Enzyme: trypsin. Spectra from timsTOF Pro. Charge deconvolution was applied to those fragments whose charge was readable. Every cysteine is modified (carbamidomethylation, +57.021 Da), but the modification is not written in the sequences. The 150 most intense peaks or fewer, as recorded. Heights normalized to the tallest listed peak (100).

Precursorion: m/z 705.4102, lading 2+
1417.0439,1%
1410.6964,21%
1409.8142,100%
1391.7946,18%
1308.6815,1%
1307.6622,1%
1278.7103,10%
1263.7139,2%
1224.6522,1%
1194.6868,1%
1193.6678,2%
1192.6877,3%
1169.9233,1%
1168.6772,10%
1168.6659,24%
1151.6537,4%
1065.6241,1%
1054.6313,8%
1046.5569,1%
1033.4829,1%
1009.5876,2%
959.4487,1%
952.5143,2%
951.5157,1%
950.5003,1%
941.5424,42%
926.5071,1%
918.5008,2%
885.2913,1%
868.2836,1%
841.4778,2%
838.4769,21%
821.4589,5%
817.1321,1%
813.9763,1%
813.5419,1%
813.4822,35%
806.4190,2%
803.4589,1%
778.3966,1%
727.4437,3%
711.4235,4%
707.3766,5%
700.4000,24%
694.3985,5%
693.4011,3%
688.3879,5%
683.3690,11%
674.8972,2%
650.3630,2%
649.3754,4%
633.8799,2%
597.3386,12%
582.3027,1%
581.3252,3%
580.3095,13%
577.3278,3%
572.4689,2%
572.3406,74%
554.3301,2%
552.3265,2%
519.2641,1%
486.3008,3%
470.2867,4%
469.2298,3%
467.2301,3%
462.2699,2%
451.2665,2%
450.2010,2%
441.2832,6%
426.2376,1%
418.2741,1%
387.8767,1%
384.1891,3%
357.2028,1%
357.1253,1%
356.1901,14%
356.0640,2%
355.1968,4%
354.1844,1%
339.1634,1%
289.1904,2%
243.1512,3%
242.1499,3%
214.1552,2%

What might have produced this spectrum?
LQNLQLQPGK(lac)AK, 85% or LQNLQLQPGKAK(lac), 5%
The site of the modification is ambiguous.

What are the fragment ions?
{"214.16": "a2", "242.15": "b2", "339.16": "b3-NH3", "355.20": "int. PGK(lac)", "356.19": "b3", "418.27": "y3", "426.24": "int. PGK(lac)A", "451.27": "b4-H2O", "572.34": "y5", "580.31": "b5-NH3", "597.34": "b5", "683.37": "y6-NH3", "693.40": "b6-NH3", "700.40": "y6", "813.48": "y7", "821.46": "b7-NH3", "838.48": "b7", "918.50": "b8-NH3", "941.54": "y8", "1054.63": "y9", "1151.65": "y10-NH3", "1168.67": "y10", "1192.69": "b10", "1263.71": "b11", "1409.81": "parent"}

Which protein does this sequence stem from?
Sterol carrier protein 2 (Scp2, P32020), residues 535 to 546.

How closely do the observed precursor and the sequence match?
The m/z should be 705.4092 in theory, so the error is +1.4 ppm.

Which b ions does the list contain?
b2, b3, b5, b7, b10 and b11.

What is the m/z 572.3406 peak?
You are looking at y5 at m/z 572.3406, which corresponds to the last 5 residues (PGKAK), charge 1+.